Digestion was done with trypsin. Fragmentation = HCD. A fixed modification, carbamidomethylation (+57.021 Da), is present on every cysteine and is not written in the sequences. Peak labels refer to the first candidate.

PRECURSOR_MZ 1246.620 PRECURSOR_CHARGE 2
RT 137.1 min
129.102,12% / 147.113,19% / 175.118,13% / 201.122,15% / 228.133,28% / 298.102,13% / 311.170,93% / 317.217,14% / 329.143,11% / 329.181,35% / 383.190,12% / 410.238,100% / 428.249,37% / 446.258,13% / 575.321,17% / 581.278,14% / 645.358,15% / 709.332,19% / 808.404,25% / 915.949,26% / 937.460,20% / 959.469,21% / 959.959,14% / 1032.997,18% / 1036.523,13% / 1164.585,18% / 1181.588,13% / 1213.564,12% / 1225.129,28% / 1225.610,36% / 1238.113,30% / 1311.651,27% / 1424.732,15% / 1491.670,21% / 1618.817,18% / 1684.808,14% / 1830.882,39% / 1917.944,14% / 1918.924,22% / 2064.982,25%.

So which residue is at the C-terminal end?
The residue is lysine (K).

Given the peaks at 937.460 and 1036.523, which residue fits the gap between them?
Subtraction gives 99.063, which matches the residue mass of valine (V) (99.068).

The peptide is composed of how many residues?
Number of residues: 22.

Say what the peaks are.
147.113 is y1 +K; 317.217 is y3 +AV; 446.258 is y4 +E; 645.358 is y6 +AQ; 937.460 is y8 +EY; 1036.523 is y9 +V; 1164.585 is y10 +Q; 1311.651 is y11 +F; 1424.732 is y12 +L; 1618.817 is y14 +GH; 1830.882 is y16 +PD; 915.949 is y16++; 1917.944 is y17 +S; 959.469 is y17++; 2064.982 is y18 +F; 1032.997 is y18++; 228.133 is b2 +(+43.01)-AI; 329.181 is b3 +T; 428.249 is b4 +V; 575.321 is b5 +F; 1181.588 is b11; 1684.808 is b15; 1918.924 is b17 +YA; 959.959 is b17++; 129.102 is y1-H2O; 311.170 is b3-H2O; 410.238 is b4-H2O; 1238.113 is prec-NH3++; 201.122 is internal TV; 329.143 is internal AQE

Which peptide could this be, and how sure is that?
(+43.01)-AITVFSPDGHLFQVEYAQEAVK (prob. 0.99)

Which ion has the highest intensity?
You are looking at b4-H2O at m/z 410.238, which corresponds to the first 4 residues (AITV), charge 1+ after loss of water.

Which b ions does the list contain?
b2, b3, b4, b5, b11, b15 and b17.